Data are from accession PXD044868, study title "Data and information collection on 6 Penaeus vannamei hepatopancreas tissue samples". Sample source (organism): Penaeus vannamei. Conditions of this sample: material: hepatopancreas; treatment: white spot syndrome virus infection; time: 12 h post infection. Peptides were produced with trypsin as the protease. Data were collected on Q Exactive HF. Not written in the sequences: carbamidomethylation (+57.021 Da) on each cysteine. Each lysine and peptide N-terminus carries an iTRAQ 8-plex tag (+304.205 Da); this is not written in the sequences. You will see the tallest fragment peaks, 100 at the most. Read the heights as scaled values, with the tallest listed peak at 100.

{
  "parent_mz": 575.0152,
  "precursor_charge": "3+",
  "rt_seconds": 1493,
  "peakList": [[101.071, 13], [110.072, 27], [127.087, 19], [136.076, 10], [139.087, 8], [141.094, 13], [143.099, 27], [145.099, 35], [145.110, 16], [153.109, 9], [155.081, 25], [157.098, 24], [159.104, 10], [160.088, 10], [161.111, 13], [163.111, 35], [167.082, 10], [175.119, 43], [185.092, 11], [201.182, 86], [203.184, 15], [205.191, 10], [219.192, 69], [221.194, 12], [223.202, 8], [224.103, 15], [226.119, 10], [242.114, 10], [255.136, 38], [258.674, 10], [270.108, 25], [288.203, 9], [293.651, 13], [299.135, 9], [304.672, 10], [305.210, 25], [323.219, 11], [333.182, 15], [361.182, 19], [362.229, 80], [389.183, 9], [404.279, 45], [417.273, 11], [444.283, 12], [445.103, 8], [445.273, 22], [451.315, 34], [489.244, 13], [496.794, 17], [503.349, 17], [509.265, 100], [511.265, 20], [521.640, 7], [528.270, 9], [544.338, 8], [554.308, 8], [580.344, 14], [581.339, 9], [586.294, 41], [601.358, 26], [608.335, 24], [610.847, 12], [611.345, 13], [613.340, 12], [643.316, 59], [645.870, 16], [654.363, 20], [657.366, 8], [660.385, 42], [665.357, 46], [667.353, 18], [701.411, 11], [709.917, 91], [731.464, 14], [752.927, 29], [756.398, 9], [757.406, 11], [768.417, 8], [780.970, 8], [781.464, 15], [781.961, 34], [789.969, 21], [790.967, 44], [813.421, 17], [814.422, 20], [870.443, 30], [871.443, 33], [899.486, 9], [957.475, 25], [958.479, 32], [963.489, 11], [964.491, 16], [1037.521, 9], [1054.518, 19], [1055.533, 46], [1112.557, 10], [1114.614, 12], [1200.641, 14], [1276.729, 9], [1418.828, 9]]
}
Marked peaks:
- b1, 404.28
- y8++, 660.39
- y1, 451.32
- b2, 503.35
- y5++, 496.79
- b4, 731.46
- immonium Q, 101.07
- y7++ isotope, 611.35
- b5++, 444.28
- y7++, 610.85
- y6++, 554.31
Rank 1: VVLDREQQK
Reliability: 0.90
Modified residues: only the fixed ones
Calculated monoisotopic mass: 1722.0249 Da
Precursor error: -0.7 ppm
Matched intensity: 10%
Bond coverage: 6 of 8
Observed mass: 1722.024 Da
Residues the ladder does not order: E6-Q8
Likely co-fragmented peptide: GM(+15.99)VGPSGGLGPQGER, charge 3, m/z 573.63; its peaks: y1 175.12, y3 361.18, y4 489.24, b2 509.27, y5 586.29, b3 608.34, y6 643.32, b4 665.36, y7 756.40, y8 813.42, y9 870.44, y10 957.48, b8 963.49